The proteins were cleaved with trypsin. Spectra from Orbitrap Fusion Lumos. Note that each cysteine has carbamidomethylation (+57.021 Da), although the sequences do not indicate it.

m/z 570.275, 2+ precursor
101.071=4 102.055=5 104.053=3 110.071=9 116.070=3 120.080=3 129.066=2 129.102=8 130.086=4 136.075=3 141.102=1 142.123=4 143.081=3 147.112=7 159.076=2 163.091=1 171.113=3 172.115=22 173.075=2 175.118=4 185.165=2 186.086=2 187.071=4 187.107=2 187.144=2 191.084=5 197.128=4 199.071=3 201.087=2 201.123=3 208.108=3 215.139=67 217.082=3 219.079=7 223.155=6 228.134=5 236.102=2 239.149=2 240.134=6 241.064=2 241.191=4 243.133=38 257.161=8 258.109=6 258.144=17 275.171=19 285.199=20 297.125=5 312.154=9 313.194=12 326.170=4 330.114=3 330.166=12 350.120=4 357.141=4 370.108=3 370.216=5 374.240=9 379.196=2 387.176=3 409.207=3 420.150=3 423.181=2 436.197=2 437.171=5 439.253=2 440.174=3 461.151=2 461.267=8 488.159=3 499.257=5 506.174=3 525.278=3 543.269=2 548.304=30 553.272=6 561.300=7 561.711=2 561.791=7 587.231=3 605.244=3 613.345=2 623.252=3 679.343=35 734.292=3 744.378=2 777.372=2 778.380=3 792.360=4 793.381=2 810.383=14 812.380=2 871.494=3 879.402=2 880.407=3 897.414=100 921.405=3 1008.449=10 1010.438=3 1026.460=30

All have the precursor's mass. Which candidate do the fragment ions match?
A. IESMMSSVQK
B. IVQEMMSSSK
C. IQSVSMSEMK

Option A.

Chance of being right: 99%
Ion assignments: 101.071 imm Q, 102.055 imm E, 104.053 imm M, 129.102 y1-H2O, 130.086 y1-NH3, 147.112 y1, 187.107 internal SV, 191.084 internal SM-CO, 199.071 internal ES-H2O, 215.139 a2, 217.082 internal ES, 219.079 internal SM, 228.134 internal VQ, 243.133 b2, 257.161 y2-H2O, 258.144 y2-NH3, 275.171 y2, 312.154 b3-H2O, 330.166 b3, 350.120 internal SMM, 374.240 y3, 461.267 y4, 548.304 y5, 679.343 y6, 810.383 y7, 879.402 y8-H2O, 897.414 y8, 1008.449 y9-H2O, 1026.460 y9